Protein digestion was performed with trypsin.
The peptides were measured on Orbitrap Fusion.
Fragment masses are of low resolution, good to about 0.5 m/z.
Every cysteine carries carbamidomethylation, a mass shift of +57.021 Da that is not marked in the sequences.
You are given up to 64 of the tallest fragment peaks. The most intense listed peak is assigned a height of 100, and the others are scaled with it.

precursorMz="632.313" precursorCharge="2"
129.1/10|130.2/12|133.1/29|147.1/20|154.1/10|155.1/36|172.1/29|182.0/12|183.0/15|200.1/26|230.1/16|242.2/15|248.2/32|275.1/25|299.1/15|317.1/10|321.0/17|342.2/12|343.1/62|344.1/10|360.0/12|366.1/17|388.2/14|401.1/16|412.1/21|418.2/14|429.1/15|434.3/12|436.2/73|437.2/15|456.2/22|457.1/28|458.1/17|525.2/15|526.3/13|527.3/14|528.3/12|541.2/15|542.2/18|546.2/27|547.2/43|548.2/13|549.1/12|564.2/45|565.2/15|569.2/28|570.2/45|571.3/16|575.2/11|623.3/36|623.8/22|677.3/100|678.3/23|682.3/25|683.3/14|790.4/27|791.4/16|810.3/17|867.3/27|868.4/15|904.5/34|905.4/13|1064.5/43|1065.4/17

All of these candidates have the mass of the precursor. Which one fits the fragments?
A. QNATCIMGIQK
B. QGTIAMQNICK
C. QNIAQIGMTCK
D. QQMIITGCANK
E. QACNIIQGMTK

Answer: E

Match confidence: firm
Peak labels: y6 at 677.3; y4 at 436.2; b3-NH3 at 343.1; y5 at 564.2; b5-NH3 at 570.2; y9 at 1064.5; precursor-H2O^2 at 623.3; y8 at 904.5; y2 at 248.2; a2 at 172.1; b5-H2O at 569.2; b4-NH3 at 457.1; b8-H2O at 867.3; y7 at 790.4; y5-H2O at 546.2; b2 at 200.1; b6-H2O at 682.3; y6 M+1 at 678.3; b4-H2O at 456.2; y1 at 147.1; b7-H2O at 810.3; y9 M+1 at 1065.4; y2-H2O at 230.1; b5-NH3 M+1 at 571.3; y7 M+1 at 791.4; y5 M+1 at 565.2; b2-NH3 at 183.0; y4 M+1 at 437.2; y4-H2O at 418.2; y8 M+1 at 905.4; b3 at 360.0; b2-H2O at 182.0; b3-H2O at 342.2; y1-H2O at 129.1